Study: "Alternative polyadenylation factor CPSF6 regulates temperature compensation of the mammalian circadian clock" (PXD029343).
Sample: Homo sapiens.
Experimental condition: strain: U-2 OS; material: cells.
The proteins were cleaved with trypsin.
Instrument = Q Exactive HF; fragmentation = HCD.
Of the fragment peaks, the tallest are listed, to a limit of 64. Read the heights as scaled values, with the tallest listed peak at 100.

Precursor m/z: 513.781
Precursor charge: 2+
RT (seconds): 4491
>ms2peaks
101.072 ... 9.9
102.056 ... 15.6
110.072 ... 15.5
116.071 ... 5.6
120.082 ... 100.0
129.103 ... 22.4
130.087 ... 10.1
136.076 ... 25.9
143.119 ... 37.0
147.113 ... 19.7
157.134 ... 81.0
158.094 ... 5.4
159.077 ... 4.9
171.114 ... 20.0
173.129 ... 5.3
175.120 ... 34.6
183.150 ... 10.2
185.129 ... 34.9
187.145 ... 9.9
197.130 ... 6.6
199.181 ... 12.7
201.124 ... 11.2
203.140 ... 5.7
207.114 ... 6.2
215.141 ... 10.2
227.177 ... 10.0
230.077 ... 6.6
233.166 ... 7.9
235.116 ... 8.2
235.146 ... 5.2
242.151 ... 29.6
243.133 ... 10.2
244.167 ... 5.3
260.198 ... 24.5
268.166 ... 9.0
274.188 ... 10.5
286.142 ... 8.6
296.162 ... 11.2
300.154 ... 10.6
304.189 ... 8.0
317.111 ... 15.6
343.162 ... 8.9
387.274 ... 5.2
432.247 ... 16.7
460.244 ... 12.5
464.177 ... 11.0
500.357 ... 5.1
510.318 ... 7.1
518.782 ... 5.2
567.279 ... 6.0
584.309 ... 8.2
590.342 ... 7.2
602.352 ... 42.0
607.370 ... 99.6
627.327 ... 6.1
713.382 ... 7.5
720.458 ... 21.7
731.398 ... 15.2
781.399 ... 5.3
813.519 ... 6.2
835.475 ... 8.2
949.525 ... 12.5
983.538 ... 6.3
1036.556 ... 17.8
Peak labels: imm(Q) (101.072) | imm(E) (102.056) | y1-H2O (129.103) | y1-NH3 (130.087) | y1 (147.113) | y2 (260.198) | a3 (268.166) | b3 (296.162) | y4 (432.247) | y6 (602.352) | y7-H2O (713.382) | y7 (731.398)
Top candidate: (-17.03)-QALEGLGDLK, probable
Theoretical neutral mass: 1025.5393 Da; Share of listed intensity explained: 20%; Cleavages seen: 5 of 9; Order not shown by the fragments: Q1-L3, G5-L6, G7-D8
Likely co-fragmented peptide: ALGLFSNDIPHVVR [z=3] - y1 (175.120) | b2 (185.129) | b3 (242.151) | y2 (274.188) | y4 (510.318) | y5 (607.370) | y6 (720.458) | y8 (949.525) | y9 (1036.556)